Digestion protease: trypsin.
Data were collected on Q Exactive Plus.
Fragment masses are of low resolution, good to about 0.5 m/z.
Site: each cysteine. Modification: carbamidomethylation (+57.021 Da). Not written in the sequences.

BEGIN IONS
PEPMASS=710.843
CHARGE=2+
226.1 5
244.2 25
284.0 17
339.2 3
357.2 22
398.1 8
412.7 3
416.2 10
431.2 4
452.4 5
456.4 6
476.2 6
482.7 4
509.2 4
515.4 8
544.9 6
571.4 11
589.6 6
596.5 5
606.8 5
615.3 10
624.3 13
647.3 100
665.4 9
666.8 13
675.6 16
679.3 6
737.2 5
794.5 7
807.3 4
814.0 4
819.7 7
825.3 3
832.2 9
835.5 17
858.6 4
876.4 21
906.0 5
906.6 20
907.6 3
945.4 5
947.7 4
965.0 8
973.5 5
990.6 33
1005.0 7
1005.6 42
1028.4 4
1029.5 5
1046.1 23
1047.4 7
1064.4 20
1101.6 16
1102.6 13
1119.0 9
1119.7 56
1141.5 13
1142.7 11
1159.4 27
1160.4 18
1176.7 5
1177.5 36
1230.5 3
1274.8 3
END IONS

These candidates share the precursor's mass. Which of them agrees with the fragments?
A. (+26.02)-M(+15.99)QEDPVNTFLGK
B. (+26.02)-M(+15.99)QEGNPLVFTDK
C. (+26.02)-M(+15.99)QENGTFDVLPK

C. Matched b and y ion counts: 6 for A, 7 for B and 15 for C.

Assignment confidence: fairly confident, 85%
Marked peaks: 244.2 [y2]; 357.2 [y3]; 456.4 [y4]; 571.4 [y5]; 876.4 [y8]; 990.6 [y9]; 1119.7 [y10]; 624.3 [y11^2]; 431.2 [b3]; 1064.4 [b9]; 1177.5 [b10]; 226.1 [y2-H2O]; 339.2 [y3-H2O]; 858.6 [y8-H2O]; 973.5 [y9-NH3]; 1101.6 [y10-H2O]; 615.3 [y11-H2O^2]; 284.0 [b2-H2O]; 832.2 [b7-H2O]; 1047.4 [b9-NH3]; 1159.4 [b10-H2O]; 1102.6 [y10-H2O 13C]; 1160.4 [b10-H2O 13C]